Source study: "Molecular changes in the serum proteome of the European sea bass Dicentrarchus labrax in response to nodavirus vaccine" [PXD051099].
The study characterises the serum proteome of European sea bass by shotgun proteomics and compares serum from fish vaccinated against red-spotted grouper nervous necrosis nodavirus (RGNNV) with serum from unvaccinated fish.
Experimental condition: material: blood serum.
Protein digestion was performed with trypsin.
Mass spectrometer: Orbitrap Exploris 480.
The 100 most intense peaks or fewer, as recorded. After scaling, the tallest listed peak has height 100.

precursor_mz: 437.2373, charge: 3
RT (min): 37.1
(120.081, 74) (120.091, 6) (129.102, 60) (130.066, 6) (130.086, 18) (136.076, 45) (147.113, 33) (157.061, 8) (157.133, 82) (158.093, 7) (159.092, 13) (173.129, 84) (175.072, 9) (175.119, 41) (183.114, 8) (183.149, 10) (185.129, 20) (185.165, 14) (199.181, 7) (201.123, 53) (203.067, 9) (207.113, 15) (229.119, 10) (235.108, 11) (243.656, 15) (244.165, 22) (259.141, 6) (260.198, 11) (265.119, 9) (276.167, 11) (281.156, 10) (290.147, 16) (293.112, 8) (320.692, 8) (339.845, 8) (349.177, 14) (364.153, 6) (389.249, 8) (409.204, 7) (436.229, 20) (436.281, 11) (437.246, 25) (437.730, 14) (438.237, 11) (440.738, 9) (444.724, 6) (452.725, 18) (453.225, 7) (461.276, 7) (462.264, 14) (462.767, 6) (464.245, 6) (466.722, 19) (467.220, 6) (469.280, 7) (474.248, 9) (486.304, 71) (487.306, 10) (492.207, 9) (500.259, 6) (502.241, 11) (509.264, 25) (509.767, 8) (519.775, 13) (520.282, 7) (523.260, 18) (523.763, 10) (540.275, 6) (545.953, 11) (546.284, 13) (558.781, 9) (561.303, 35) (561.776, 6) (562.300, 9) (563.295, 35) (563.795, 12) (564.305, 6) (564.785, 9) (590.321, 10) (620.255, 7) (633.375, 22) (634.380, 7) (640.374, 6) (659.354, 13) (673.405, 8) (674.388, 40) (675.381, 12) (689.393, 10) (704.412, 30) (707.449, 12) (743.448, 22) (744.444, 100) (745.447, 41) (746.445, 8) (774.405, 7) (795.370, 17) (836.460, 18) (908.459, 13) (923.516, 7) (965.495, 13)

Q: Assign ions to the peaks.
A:
| m/z | ion |
|---|---|
| 120.08 | imm(F) |
| 129.10 | y1-H2O |
| 130.09 | y1-NH3 |
| 147.11 | y1 |
| 157.13 | a2 |
| 185.13 | b2 |
| 244.17 | a3 |
| 260.20 | y2 |
| 461.28 | y4-NH3 |
| 462.26 | y8(2+) |
| 462.77 | y8(2+) M+1 |
| 519.78 | y9(2+) |
| 563.30 | y10(2+) |
| 563.80 | y10(2+) M+1 |
| 707.45 | y6 |
| 923.52 | y8 |

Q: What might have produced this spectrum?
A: ALSDSETKAFLK (0.99)

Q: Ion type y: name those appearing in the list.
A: y1, y2, y6, y8, y9 and y10.